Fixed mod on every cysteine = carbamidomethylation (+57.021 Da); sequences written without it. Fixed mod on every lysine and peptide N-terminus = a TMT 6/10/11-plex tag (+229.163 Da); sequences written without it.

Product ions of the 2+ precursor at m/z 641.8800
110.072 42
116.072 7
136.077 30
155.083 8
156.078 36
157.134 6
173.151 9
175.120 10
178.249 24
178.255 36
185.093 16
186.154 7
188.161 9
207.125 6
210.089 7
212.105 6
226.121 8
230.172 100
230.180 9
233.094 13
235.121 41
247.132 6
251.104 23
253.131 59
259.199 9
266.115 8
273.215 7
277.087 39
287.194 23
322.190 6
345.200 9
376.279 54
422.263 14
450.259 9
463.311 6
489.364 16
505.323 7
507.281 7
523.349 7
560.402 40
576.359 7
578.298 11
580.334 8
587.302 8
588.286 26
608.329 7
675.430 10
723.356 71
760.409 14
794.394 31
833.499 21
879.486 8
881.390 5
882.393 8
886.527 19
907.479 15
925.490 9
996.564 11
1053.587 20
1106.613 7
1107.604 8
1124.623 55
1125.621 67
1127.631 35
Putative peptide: GYGTDALK
Certainty: firm
Molecular formula: C52[13C]8H97N11[15N]2O17
Calculated monoisotopic mass: 1281.7334 Da
Cleavages seen: 7 of 7
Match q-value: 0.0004
Organism: Desulfitobacterium hafniense
Measured neutral mass: 1281.745 Da
Order not fixed by the main ion series: none
Marked peaks: 230.172 [whole tag], 723.356 [b5], 376.279 [y1], 560.402 [y3], 794.394 [b6], 136.077 [imm(Y)], 287.194 [b1], 833.499 [y6], 489.364 [y2], 907.479 [b7], 422.263 [a2], 996.564 [y7], 675.430 [y4], 450.259 [b2], 259.199 [a1], 580.334 [a4], 879.486 [a7], 608.329 [b4], 507.281 [b3]

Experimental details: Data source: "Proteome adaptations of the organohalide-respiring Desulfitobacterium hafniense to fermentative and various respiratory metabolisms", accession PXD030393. Sampled organism(s): Desulfitobacterium hafniense DCB-2. Experimental condition: strain: DCB-2; material: cells; extract: OFF-Gel peptide fraction; fraction: 04. enzyme=trypsin. MS2 spectra: HCD, acquired on Orbitrap Fusion Lumos.